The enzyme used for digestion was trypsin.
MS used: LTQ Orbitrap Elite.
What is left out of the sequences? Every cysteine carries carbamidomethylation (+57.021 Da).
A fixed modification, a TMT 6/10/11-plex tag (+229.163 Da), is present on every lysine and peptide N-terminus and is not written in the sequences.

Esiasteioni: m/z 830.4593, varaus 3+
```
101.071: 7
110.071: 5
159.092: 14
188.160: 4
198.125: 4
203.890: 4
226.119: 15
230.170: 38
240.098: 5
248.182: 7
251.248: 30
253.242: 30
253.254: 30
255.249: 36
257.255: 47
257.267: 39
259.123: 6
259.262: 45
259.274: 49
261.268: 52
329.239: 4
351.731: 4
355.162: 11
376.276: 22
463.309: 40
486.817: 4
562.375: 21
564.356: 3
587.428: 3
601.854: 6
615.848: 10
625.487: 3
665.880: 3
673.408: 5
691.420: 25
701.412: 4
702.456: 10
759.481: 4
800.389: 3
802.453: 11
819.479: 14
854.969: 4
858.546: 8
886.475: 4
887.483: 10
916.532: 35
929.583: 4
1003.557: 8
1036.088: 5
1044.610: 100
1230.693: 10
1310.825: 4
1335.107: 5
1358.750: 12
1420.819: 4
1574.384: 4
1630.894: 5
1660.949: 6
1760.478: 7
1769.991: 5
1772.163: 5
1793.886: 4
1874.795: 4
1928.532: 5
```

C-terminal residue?
It is lysine (K).

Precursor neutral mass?
2488.356 Da [(m/z − 1.00728) × 3].

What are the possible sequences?
KDGVADWQQSPQEVSK (99%)

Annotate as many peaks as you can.
y1 +K = 376.276 | y2 +S = 463.309 | y3 +V = 562.375 | y4 +E = 691.420 | y5 +Q = 819.479 | y6 +P = 916.532 | y7 +S = 1003.557 | b1 +K = 587.428 | b2 +D = 702.456 | b2²⁺ = 351.731 | b3 +G = 759.481 | b4 +V = 858.546 | b5 +A = 929.583 | b6 +D = 1044.610 | b7 +W = 1230.693 | b7²⁺ = 615.848 | b8 +Q = 1358.750 | y4-H2O = 673.408 | y5-NH3 = 802.453 | int(PQE) = 355.162 | imm Q = 101.071 | imm W = 159.092 | intact tag = 230.170

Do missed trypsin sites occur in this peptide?
1, located after K1.

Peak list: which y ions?
y1, y2, y3, y4, y5, y6 and y7.

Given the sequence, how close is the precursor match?
The mass error is +1.2 ppm, as the calculated m/z is 830.4583.

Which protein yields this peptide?
Neuronal cell adhesion molecule (MGAL_10B040741, A0A8B6CBW5), residues 1043 to 1058; number of other genes with the same peptide: 1.